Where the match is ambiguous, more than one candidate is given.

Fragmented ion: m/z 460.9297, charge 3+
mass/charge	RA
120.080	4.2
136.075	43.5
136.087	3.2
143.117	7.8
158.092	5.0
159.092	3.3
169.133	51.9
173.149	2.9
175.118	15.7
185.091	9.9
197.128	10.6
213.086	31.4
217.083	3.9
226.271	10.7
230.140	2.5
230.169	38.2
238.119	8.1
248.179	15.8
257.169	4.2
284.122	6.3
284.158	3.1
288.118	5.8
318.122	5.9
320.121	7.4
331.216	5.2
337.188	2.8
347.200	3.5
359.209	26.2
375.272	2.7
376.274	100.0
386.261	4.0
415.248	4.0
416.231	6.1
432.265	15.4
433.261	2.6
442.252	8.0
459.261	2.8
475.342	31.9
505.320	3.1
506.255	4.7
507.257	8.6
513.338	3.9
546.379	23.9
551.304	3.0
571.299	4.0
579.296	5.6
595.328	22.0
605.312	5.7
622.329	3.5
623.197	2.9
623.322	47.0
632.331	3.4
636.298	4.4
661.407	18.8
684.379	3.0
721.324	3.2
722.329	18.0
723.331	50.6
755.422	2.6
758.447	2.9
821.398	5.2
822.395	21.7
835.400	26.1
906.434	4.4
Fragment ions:
- 376.274: y1
- 475.342: y2
- 546.379: y3
- 661.407: y4
- 359.209: b1
- 623.322: b3
- 835.400: b5
- 906.434: b6
- 442.252: b2-H2O
- 605.312: b3-H2O
- 331.216: a1
- 432.265: a2
- 595.328: a3
- 185.091: internal PD-CO
- 213.086: internal PD
- 284.122: internal PDA
- 136.075: Y immonium
- 230.169: intact tag
Call: [TMT6plex]-ETYPDAVK[TMT6plex] [99%]
Modifications: a TMT 6/10/11-plex tag on the N-terminus and a TMT 6/10/11-plex tag on K8 | Monoisotopic mass: 1379.7702 Da | Matched intensity: 57% | Protein: Non-structural maintenance of chromosomes element 1 homolog (NSMCE1, Q8WV22) | Position in protein: 182-189 | Residues whose order the peaks leave open: T2-Y3

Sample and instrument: Origin (species): Homo sapiens. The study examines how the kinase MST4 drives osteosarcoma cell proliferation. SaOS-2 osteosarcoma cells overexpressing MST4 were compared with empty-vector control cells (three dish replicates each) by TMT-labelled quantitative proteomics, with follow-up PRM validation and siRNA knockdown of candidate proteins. The sample: strain: SaOS-2; material: osteosarcoma cells; tmt mix: MST4 overexpression and empty vector control, three replicates each. The protein sample was treated with trypsin for digestion. Instrument used: Orbitrap Fusion. Fragmentation used: HCD.